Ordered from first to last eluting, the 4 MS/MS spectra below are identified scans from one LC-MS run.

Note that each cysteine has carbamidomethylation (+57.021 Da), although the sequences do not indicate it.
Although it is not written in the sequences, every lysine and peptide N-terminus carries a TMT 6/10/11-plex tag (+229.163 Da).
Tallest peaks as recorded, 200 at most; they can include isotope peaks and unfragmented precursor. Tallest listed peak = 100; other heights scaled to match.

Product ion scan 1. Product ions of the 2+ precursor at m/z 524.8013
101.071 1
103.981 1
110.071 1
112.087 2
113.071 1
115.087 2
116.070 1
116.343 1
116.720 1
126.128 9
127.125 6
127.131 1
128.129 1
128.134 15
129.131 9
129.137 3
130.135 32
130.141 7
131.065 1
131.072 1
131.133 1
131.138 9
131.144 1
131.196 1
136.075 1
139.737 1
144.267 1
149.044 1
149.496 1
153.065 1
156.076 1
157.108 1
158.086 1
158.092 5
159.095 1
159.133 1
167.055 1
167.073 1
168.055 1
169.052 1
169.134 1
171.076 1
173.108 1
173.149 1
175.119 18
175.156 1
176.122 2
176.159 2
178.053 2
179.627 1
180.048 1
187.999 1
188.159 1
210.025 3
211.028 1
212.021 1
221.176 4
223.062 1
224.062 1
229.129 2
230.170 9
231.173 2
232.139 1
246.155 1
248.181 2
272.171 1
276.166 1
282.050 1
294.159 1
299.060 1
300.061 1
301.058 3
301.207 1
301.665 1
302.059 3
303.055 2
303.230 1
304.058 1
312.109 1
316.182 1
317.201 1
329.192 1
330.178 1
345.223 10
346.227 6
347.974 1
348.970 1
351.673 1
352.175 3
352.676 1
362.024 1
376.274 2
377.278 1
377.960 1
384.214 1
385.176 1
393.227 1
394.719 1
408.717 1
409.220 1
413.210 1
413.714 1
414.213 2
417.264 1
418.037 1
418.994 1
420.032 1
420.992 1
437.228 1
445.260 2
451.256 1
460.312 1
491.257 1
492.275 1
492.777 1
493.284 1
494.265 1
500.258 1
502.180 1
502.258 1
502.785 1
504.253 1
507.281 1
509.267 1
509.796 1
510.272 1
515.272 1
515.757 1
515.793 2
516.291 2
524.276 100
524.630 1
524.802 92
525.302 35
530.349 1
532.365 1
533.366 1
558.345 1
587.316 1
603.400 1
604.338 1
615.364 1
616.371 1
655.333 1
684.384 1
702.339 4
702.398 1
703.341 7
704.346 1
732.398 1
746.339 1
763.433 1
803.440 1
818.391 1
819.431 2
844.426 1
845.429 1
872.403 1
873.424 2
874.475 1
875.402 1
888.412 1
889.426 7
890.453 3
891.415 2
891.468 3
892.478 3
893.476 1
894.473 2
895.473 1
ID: SQLGSTAR (prob. 0.99)
Peak annotations: precursor++ 524.802, precursor++ isotope 525.302, reporter 130.135, y1+ 175.119, reporter 128.134, reporter 131.138, tag ion 230.170, reporter 129.131, reporter 126.128, reporter 130.141, reporter 127.125, y1-NH3+ 158.092, reporter 129.137, immonium R-NH3 112.087, y1+ isotope 176.122, precursor-H2O++ 515.793, tag ion isotope 231.173, b2+ 445.260, precursor-H2O++ isotope 516.291, y2-NH3+ 229.129, b4+ 615.364, reporter 127.131, b6+ 803.440, b7+ 874.475, b1+ 317.201, b3+ 558.345, y7+ 732.398, b5+ 702.398, reporter 128.129, y6+ 604.338, y6-NH3+ 587.316, y1-NH3+ isotope 159.095, y3-H2O+ 329.192, y1-H2O+ 157.108, a3+ 530.349, y5+ 491.257, y6-NH3++ 294.159, reporter 131.133, a2+ 417.264, immonium Q 101.071, reporter 131.144, b5-H2O+ 684.384, y2+ 246.155, y3-NH3+ 330.178, b4+ isotope 616.371

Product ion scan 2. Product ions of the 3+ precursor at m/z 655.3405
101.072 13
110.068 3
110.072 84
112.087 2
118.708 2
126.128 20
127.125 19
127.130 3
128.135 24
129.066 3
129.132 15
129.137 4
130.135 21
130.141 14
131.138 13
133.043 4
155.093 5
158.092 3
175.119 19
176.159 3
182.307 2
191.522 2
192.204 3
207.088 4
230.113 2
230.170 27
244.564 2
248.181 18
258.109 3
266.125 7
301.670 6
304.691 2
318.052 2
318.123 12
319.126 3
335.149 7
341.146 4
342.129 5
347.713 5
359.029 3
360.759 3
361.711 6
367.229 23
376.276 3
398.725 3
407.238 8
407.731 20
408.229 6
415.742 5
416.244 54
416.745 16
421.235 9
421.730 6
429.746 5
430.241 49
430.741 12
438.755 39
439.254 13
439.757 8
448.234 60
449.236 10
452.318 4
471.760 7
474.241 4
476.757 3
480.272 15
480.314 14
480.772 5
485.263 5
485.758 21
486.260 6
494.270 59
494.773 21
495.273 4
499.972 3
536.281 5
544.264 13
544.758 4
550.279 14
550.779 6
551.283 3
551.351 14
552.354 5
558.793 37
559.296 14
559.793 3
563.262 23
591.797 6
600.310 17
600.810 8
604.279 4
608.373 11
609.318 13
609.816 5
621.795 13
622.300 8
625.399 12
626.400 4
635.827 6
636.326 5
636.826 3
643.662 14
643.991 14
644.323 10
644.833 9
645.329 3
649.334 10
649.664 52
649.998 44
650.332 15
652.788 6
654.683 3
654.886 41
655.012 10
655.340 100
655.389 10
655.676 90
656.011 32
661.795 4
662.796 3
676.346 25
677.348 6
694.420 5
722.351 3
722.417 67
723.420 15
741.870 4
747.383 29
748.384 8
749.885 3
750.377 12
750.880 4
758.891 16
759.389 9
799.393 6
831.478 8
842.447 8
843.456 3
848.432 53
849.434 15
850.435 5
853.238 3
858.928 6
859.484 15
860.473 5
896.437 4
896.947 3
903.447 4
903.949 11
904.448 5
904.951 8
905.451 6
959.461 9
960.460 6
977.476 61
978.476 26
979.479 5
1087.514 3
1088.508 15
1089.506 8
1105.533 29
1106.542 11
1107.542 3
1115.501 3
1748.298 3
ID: HLAGNHQETALDICR (prob. 0.99)
Peak annotations: precursor+++ 655.340, precursor+++ isotope 655.676, immonium H 110.072, b5+ 722.417, y8+ 977.476, y3+ 448.234, b7++ 494.270, y7+ 848.432, precursor-NH3+++ 649.664, b6++ 430.241, precursor-NH3+++ isotope 649.998, b8++ 558.793, precursor+++ 2nd isotope 656.011, y6+ 747.383, y9+ 1105.533, tag ion 230.170, y8+ isotope 978.476, y5+ 676.346, reporter 128.135, b1+ 367.229, y4+ 563.262, b7++ isotope 494.773, reporter 130.135, b7-NH3++ 485.758, reporter 126.128, y1+ 175.119, reporter 127.125, b9-H2O++ 600.310, b12++ 758.891, precursor-NH3+++ 2nd isotope 650.332, b5+ isotope 723.420, y7+ isotope 849.434, y9-NH3+ 1088.508, reporter 129.132, b3+ 551.351, b8++ isotope 559.296, b2+ 480.314, reporter 130.141, b8-NH3++ 550.279, reporter 131.138, y9-H2O++ 544.264, b9++ 609.318, immonium Q 101.072, y10++ 621.795, y2-NH3+ 318.123, b6++ isotope 430.741, b12-NH3++ 750.377, y9+ isotope 1106.542, b4+ 608.373, precursor-H2O+++ 649.334, y3+ isotope 449.236, y8-H2O+ 959.461, b10++ 644.833, b12++ isotope 759.389, b6-H2O++ 421.235, b9-H2O++ isotope 600.810, b6-NH3+ 842.447, y10++ isotope 622.300, y6+ isotope 748.384, y9-NH3+ isotope 1089.506, internal-HQ 266.125, y2+ 335.149, b8-NH3++ isotope 550.779, b5++ 361.711, b10-H2O++ 635.827, y5+ isotope 677.348, y8-H2O+ isotope 960.460, b6-NH3++ 421.730, b7-NH3++ isotope 486.260, y14++ 799.393, y7+ 2nd isotope 850.435, b3+ isotope 552.354, b10-H2O++ isotope 636.326, y8+ 2nd isotope 979.479, a5+ 694.420, b9++ isotope 609.816, b7-H2O++ 485.263, y9-NH3++ 544.758, b12-NH3++ isotope 750.880, reporter 129.137, b7++ 2nd isotope 495.273, a2+ 452.318, immonium C(cam) 133.043, y9-H2O+ 1087.514, b12-H2O++ 749.885, b8-NH3++ 2nd isotope 551.283, y2-NH3+ isotope 319.126, reporter 127.130, y1-NH3+ 158.092, internal-QE 258.109, b10++ isotope 645.329, b6-NH3+ isotope 843.456, y9+ 2nd isotope 1107.542, b10-H2O++ 2nd isotope 636.826, b8++ 2nd isotope 559.793, internal-AG 129.066, internal-QE-CO 230.113, immonium R-NH3 112.087, b4++ 304.691

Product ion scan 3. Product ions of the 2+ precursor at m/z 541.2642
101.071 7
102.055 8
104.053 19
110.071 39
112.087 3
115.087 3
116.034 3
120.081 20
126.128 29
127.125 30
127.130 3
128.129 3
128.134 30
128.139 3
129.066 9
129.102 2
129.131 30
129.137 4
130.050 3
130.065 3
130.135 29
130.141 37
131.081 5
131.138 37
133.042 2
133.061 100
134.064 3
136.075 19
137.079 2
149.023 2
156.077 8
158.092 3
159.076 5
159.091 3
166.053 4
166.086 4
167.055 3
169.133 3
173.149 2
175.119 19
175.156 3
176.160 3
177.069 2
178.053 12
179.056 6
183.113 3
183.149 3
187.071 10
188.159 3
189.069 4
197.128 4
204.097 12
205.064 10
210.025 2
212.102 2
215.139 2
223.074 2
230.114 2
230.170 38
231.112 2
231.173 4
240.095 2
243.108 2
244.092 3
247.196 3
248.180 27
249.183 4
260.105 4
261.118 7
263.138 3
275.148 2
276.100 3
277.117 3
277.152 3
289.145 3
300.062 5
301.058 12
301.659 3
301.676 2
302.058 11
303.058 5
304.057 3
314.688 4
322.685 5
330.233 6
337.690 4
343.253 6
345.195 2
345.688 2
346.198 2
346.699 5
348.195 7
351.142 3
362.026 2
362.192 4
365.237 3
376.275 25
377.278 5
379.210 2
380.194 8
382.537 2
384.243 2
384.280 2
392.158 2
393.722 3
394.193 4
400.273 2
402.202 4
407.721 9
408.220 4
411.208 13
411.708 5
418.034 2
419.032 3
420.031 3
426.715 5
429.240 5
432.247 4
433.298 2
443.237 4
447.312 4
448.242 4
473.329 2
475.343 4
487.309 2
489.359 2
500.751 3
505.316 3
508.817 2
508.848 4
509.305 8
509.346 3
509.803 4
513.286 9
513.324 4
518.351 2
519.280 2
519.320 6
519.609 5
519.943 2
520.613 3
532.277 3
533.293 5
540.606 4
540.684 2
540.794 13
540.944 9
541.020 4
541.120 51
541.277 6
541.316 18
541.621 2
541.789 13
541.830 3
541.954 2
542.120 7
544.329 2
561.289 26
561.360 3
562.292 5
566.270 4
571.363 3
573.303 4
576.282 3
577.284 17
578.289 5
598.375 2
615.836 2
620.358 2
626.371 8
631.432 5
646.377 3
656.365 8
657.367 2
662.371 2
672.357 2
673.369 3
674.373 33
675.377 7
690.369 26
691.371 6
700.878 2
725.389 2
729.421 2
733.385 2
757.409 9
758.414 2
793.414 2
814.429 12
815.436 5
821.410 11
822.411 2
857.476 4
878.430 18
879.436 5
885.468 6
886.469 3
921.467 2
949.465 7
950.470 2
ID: MAEIM[Oxidation]GAN (prob. 0.85) / M[Oxidation]AEIMGAN (prob. 0.15)
Organism: Oceanidesulfovibrio marinus
Peak annotations under the best match: y1+ 133.061, tag ion 230.170, reporter 130.141, reporter 131.138, b4+ 674.373, reporter 129.131, reporter 128.134, reporter 127.125, reporter 130.135, reporter 126.128, b3+ 561.289, immonium M 104.053, b6+ 878.430, y2+ 204.097, b6-CH4SO+ 814.429, b5+ 821.410, y2-NH3+ 187.071, b5-CH4SO+ 757.409, immonium E 102.055, b4-H2O+ 656.365, b7+ 949.465, y3+ 261.118, b4+ isotope 675.377, b7-CH4SO+ 885.468, b3+ isotope 562.292, b6+ isotope 879.436, b6-CH4SO+ isotope 815.436, a3+ 533.293, b2+ 432.247, reporter 129.137, tag ion isotope 231.173, y3-NH3+ 244.092, reporter 127.130, reporter 128.129, y1-NH3+ 116.034, y1+ isotope 134.064, b7-CH4SO+ isotope 886.469, internal-M[Oxidation]GA 276.100, a4+ 646.377, reporter 128.139, b5+ isotope 822.411, a7+ 921.467, a5+ 793.414, b4-H2O+ isotope 657.367, b7+ isotope 950.470, y3-H2O+ 243.108, b5-CH4SO+ isotope 758.414

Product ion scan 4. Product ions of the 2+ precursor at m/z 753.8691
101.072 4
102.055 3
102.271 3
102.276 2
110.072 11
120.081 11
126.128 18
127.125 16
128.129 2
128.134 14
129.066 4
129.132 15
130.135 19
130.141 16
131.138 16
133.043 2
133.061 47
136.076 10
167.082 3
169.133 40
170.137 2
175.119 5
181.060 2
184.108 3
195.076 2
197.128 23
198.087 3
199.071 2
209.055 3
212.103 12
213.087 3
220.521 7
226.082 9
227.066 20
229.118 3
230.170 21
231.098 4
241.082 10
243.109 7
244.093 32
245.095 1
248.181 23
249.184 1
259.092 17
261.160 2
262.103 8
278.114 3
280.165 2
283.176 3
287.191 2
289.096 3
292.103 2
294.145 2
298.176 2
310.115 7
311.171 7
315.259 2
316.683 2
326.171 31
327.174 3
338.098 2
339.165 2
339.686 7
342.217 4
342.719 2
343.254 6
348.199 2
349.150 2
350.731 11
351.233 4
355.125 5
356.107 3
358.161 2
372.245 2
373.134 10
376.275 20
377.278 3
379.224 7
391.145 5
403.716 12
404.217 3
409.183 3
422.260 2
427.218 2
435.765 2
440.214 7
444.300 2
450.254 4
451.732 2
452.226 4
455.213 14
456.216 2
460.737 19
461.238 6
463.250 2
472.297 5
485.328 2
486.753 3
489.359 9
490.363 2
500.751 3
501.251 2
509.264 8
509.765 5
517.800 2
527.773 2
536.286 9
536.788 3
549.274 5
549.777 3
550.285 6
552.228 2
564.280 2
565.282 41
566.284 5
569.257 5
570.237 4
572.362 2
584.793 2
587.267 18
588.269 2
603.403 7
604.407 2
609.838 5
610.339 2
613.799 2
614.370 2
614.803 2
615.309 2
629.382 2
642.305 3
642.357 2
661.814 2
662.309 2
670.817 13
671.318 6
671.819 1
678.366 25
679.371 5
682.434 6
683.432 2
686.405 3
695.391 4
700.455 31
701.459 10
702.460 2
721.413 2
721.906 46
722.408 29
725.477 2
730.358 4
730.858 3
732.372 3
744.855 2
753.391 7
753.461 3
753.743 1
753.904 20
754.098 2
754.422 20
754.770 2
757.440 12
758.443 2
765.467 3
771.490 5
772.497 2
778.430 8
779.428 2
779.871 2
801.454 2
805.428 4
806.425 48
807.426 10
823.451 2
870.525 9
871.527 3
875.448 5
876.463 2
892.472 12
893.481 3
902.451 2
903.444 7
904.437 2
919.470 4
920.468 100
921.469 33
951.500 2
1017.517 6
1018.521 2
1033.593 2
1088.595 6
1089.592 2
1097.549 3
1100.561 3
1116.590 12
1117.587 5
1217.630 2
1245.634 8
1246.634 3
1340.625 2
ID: GYDLQNPVEEN (prob. 0.99)
Peak annotations: b6+ 920.468, b5+ 806.425, y1+ 133.061, b3+ 565.282, b6+ isotope 921.469, y2-H2O+ 244.093, internal-PVE 326.171, b4+ 678.366, tag ion 230.170, reporter 130.135, reporter 126.128, y5+ 587.267, reporter 127.125, reporter 130.141, reporter 131.138, reporter 129.132, reporter 128.134, internal-PVEE 455.213, a6+ 892.472, b8+ 1116.590, immonium Y 136.076, y3-H2O+ 373.134, b5+ isotope 807.426, b9+ 1245.634, a5+ 778.430, y2+ 262.103, b6-NH3+ 903.444, internal-NPV 311.171, internal-NPVE 440.214, b7+ 1017.517, a8+ 1088.595, y3+ 391.145, b3+ isotope 566.284, y5-H2O+ 569.257, b8+ isotope 1117.587, b4+ isotope 679.371, y5-NH3+ 570.237, b2+ 450.254, immonium Q 101.072, internal-PVE isotope 327.174, a6+ isotope 893.481, immonium E 102.055, b9+ isotope 1246.634, b7+ isotope 1018.521, a2+ 422.260, y5+ isotope 588.269, a8+ isotope 1089.592, internal-VEE 358.161, a5+ isotope 779.428, a9+ 1217.630, precursor-H2O++ 744.855, reporter 128.129, b1+ 287.191, internal-PVEE isotope 456.216, b6-H2O+ 902.451, y2-H2O+ isotope 245.095

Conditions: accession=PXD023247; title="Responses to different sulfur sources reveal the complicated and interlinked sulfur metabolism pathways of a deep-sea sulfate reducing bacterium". Organism of origin: Oceanidesulfovibrio marinus. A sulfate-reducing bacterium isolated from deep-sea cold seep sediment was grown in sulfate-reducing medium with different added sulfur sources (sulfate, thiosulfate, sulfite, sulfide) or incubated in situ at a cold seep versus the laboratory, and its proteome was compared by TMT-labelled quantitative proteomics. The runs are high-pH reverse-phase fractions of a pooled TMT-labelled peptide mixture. Sample details: run type: fraction series; strain: CS1; material: cells. The enzyme used for digestion was trypsin. MS/MS on Q Exactive Plus, fragmentation by HCD.